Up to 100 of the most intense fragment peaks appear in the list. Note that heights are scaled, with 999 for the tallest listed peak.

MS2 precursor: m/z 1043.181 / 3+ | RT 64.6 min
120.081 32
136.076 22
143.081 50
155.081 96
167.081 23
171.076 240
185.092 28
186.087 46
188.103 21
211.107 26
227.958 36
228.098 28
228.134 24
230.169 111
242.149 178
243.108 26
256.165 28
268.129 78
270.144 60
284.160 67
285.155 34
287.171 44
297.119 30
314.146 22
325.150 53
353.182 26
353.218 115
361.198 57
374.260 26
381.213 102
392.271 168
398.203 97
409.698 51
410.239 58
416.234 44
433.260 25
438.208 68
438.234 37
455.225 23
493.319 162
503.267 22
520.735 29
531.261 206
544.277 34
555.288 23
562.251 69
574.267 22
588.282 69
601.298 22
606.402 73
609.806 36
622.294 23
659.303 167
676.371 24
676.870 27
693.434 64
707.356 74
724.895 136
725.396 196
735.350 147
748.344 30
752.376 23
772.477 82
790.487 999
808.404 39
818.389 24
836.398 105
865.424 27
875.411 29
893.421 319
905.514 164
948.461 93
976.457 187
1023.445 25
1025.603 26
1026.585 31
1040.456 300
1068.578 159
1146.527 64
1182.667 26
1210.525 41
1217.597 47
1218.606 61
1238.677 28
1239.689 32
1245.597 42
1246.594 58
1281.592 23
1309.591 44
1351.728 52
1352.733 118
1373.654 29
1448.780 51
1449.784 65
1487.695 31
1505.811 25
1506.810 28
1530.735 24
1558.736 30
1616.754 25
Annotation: none made
Possible peptides: no reliable match
Measured neutral mass: 3126.521 Da

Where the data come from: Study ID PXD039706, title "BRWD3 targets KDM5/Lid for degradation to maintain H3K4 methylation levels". Sample from Drosophila melanogaster. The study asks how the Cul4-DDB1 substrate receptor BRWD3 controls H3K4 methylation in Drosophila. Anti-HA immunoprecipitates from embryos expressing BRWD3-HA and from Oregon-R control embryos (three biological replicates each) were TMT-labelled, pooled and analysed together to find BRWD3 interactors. The sample: material: embryos; time: 18-24 h after egg laying; extract: anti-HA immunoprecipitation; mixed conditions: BRWD3-HA IP and Oregon-R control IP, 3 replicates each. The protease here was trypsin. Instrument: Orbitrap Fusion; fragmentation: HCD.